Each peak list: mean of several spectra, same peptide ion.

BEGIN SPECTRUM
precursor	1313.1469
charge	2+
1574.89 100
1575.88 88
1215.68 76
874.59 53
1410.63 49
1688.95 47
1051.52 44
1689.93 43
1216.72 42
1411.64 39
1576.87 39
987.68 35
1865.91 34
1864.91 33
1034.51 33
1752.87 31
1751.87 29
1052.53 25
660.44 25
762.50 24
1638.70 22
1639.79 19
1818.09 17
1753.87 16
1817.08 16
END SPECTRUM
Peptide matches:
1. MFTGNEEKNPFDEVIITGLGNATK (prob. 90%)
Modifications: none
Chemical formula: C115H181N29O39S
Calculated mass: 2624.2792 Da
Bonds covered: 8 of 23
Protein: Endonuclease ALBA3 (ALBA3, Q8IJX8)
Protein's organism: Plasmodium falciparum
Ion assignments: 660.44 -> y7; 874.59 -> y9; 987.68 -> y10; 1215.68 -> y12; 1574.89 -> y15; 1688.95 -> y16; 1817.08 -> y17; 1051.52 -> b9; 1410.63 -> b12; 1638.70 -> b14; 1751.87 -> b15; 1864.91 -> b16; 1034.51 -> b9-NH3; 1052.53 -> b9 isotope; 1216.72 -> y12 isotope; 1411.64 -> b12 isotope; 1575.88 -> y15 isotope; 1639.79 -> b14 isotope; 1689.93 -> y16 isotope; 1752.87 -> b15 isotope; 1818.09 -> y17 isotope; 1865.91 -> b16 isotope

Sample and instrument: The sample was prepared from Plasmodium falciparum. The fragmentation method was CID. Fragment masses are of low resolution, good to about 0.5 m/z.